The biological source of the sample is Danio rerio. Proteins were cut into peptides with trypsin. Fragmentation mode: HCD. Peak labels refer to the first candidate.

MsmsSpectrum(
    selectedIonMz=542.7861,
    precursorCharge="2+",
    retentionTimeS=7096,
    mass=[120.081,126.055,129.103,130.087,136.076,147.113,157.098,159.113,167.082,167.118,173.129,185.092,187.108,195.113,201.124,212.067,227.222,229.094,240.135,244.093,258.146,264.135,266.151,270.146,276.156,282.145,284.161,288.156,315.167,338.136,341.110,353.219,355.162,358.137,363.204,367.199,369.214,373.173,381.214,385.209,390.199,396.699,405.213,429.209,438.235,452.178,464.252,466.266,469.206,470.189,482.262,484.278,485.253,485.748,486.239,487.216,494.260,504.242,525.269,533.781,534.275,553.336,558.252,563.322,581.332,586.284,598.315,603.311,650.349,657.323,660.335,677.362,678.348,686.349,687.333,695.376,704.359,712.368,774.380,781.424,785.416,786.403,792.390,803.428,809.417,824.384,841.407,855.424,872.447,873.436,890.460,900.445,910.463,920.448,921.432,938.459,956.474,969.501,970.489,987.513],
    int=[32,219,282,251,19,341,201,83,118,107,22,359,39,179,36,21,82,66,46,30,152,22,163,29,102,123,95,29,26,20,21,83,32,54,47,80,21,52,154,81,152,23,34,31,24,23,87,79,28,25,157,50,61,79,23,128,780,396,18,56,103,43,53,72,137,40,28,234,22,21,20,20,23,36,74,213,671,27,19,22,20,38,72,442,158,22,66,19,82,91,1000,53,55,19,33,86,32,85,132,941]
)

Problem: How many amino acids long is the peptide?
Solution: Residue count: 10.

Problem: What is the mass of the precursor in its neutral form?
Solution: 1083.558 Da, from (m/z − 1.00728) × 2.

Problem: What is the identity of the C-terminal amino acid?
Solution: That is lysine (K).

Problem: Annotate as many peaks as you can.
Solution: 147.113 is y1 +K; 276.156 is y2 +E; 390.199 is y3 +N; 504.242 is y4 +N; 603.311 is y5 +V; 704.359 is y6 +T; 803.428 is y7 +V; 890.460 is y8 +S; 987.513 is y9 +P; 494.260 is y9^2; 195.113 is b2 +PP; 282.145 is b3 +S; 381.214 is b4 +V; 482.262 is b5 +T; 581.332 is b6 +V; 695.376 is b7 +N; 809.417 is b8 +N; 938.459 is b9 +E; 129.103 is y1-H2O; 130.087 is y1-NH3; 258.146 is y2-H2O; 373.173 is y3-NH3; 487.216 is y4-NH3; 586.284 is y5-NH3; 686.349 is y6-H2O; 687.333 is y6-NH3; 785.416 is y7-H2O; 786.403 is y7-NH3; 872.447 is y8-H2O; 873.436 is y8-NH3; 969.501 is y9-H2O; 970.489 is y9-NH3; 485.253 is y9-H2O^2; 485.748 is y9-NH3^2; 264.135 is b3-H2O; 363.204 is b4-H2O; 464.252 is b5-H2O; 563.322 is b6-H2O; 677.362 is b7-H2O; 678.348 is b7-NH3; 792.390 is b8-NH3; 920.448 is b9-H2O; 921.432 is b9-NH3; 167.118 is a2; 353.219 is a4; 553.336 is a6; 781.424 is a8; 910.463 is a9; 533.781 is prec-H2O^2; 534.275 is prec-NH3^2; 157.098 is int(PS-CO); 159.113 is int(SV-CO); 167.082 is int(PS-H2O); 173.129 is int(VT-CO); 185.092 is int(PS); 187.108 is int(SV); 201.124 is int(VT); 229.094 is int(NN); 244.093 is int(NE); 266.151 is int(PSV-H2O); 270.146 is int(SVT-H2O); 284.161 is int(PSV); 288.156 is int(SVT); 315.167 is int(TVN); 358.137 is int(NNE); 385.209 is int(PSVT); 429.209 is int(TVNN); 484.278 is int(PSVTV)

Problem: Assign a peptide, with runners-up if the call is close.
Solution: PPSVTVNNEK
Probability correct: 99%

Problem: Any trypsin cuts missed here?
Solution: There are none.

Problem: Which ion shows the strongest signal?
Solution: At m/z 890.460 the ion is y8, which denotes the last 8 residues (SVTVNNEK), charge 1+.

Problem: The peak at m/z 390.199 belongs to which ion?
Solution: That's y3 at m/z 390.199, in other words the last 3 residues (NEK), charge 1+.